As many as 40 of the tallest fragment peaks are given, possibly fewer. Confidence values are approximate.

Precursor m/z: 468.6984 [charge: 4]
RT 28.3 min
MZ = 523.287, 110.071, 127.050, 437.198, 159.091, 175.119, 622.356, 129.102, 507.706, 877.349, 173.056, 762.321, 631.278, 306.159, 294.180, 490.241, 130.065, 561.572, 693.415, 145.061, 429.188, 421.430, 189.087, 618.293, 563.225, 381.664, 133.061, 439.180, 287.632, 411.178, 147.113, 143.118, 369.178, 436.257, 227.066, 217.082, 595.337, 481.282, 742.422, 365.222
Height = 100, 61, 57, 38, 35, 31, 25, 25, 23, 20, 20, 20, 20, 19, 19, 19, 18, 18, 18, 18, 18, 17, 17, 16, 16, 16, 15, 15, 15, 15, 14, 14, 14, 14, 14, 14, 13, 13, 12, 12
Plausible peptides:
* GDQWDKQHDMGHMMR, almost certain, 99%
PTMs: none
Elemental formula: C76H114N26O24S3
Share of listed intensity explained: 41%
Bonds covered: 9 of 14
Protein: Fibronectin (FN1, P02751)
Location: 481-495
Order not shown by the fragments: G1-D2, Q3-Q7
Ions assigned: immonium H at 110.071, a2 at 145.061, immonium W at 159.091, b2 at 173.056, y1 at 175.119, y4^2 at 287.632, y2 at 306.159, y6^2 at 381.664, y3 at 437.198, y7^2 at 439.180, y8^2 at 507.706, y9-NH3^2 at 563.225, y5 at 631.278, y6 at 762.321, y7 at 877.349

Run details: Sampled organism(s): Homo sapiens. Recorded for this sample: material: intervertebral disc; clinical group: degenerative disc disease. Peptides were generated by digestion with trypsin. Mass spectrometer Q Exactive HF, fragmentation HCD.